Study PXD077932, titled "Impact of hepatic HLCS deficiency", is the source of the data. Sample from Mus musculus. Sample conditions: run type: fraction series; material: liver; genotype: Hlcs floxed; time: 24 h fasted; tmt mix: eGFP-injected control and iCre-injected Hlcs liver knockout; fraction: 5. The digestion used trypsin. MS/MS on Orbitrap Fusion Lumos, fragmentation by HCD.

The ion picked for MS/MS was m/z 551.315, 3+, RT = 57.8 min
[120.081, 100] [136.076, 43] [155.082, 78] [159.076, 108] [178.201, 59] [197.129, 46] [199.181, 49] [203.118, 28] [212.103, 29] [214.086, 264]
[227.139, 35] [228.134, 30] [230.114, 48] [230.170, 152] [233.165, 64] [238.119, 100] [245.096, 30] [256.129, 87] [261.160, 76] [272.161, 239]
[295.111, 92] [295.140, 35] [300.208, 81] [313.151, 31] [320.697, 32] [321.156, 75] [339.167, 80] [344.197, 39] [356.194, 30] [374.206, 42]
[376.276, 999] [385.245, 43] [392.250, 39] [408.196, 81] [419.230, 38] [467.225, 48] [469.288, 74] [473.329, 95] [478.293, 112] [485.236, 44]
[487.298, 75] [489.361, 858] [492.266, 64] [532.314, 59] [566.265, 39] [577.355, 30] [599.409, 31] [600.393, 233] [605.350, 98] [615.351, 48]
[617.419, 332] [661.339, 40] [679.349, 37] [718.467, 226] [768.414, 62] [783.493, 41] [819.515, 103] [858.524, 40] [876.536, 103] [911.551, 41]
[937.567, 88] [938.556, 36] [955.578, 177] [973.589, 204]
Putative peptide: TGIIFM(ox)PGTTQLK(tmt) [secure]
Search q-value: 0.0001
Taxon: Mus musculus
Neutral mass: 1650.923 Da
Residues the ladder does not order: T1-G2
What each peak is: imm. F at 120.081 | internal-PG at 155.082 | b2+ at 159.076 | internal-TQ-H2O at 212.103 | internal-TQ at 230.114 | intact tag at 230.170 | internal-IF-CO at 233.165 | internal-PGT-H2O at 238.119 | internal-M(ox)P at 245.096 | internal-PGT at 256.129 | internal-IF at 261.160 | b3+ at 272.161 | internal-FM(ox) at 295.111 | y1+ at 376.276 | b4+ at 385.245 | internal-IFM(ox) at 408.196 | y7-H2O++ at 478.293 | internal-PGTTQ at 485.236 | y7++ at 487.298 | y2+ at 489.361 | b5+ at 532.314 | y3-H2O+ at 599.409 | y3-NH3+ at 600.393 | b6-CH4SO+ at 615.351 | y3+ at 617.419 | b6-H2O+ at 661.339 | b6+ at 679.349 | y4+ at 718.467 | y5+ at 819.515 | y6-H2O+ at 858.524 | y6+ at 876.536 | y7-H2O+ at 955.578 | y7+ at 973.589